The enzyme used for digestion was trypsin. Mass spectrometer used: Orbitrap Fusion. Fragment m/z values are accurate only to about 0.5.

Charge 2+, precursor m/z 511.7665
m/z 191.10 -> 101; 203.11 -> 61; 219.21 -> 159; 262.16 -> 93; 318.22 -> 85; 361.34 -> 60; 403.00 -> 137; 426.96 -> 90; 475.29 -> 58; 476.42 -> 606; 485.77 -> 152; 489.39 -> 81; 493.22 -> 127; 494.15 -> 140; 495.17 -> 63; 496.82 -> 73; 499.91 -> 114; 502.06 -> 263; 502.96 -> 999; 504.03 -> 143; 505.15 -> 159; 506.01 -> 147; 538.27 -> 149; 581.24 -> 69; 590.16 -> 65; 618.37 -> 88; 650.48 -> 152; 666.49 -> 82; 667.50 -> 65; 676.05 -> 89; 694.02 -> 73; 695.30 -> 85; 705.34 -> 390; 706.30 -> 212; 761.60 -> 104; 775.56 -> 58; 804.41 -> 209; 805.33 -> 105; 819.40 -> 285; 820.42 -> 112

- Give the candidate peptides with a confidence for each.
  AFVSEQVSR
Confidence: confident, 99%

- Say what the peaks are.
  191.10 a2
219.21 b2
262.16 y2
318.22 b3
361.34 y3
403.00 y7 2+
476.42 y8 2+
489.39 y4
502.96 p-H2O 2+
618.37 y5
705.34 y6
706.30 y6 isotope
804.41 y7
805.33 y7 isotope

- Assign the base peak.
  m/z 502.96 is p-H2O 2+: the whole peptide after loss of water.

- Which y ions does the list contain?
  y2, y3, y4, y5, y6, y7 and y8.

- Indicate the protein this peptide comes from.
  Vitamin B12 dependent methionine synthase, activation domain (B2M23_10420, A0AAC9QUI6), residues 126 to 134.